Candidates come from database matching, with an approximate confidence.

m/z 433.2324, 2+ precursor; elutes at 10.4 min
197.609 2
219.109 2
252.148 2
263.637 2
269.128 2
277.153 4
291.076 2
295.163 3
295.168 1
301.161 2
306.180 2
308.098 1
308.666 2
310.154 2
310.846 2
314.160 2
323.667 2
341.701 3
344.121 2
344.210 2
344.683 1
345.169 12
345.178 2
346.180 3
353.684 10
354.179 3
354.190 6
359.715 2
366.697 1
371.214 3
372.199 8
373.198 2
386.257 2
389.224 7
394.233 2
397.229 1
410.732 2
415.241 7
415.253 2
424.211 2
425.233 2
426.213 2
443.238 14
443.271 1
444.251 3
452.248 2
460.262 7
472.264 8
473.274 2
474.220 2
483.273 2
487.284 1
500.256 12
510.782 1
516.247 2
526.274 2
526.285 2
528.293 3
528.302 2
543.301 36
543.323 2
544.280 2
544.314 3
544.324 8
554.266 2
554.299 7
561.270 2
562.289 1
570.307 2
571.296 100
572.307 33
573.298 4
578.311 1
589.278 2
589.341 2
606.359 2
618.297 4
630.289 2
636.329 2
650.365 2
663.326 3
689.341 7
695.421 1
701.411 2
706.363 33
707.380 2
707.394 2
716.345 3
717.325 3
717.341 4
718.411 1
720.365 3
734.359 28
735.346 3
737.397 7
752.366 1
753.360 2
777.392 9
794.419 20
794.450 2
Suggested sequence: AGSRAQYL - 0.99
Mods: none
Monoisotopic mass: 864.4454 Da
Measured neutral mass: 864.450 Da
Order taken from the database: none
Interpreted peaks: 295.168 = y2 +YL; 650.365 = y5 +RAQ; 737.397 = y6 +S; 794.419 = y7 +G; 372.199 = b4; 443.238 = b5 +A; 571.296 = b6 +Q; 734.359 = b7 +Y; 720.365 = y6-NH3; 777.392 = y7-NH3; 354.190 = b4-H2O; 426.213 = b5-NH3; 554.266 = b6-NH3; 716.345 = b7-H2O; 415.241 = a5; 543.301 = a6; 706.363 = a7; 301.161 = GSR internal

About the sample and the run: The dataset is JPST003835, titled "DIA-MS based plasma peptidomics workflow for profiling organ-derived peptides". The sample analysed here came from Mus musculus. Recorded for this sample: material: plasma; extract: endogenous peptide extract. The peptides were measured without protease digestion. Analysis was carried out on timsTOF HT.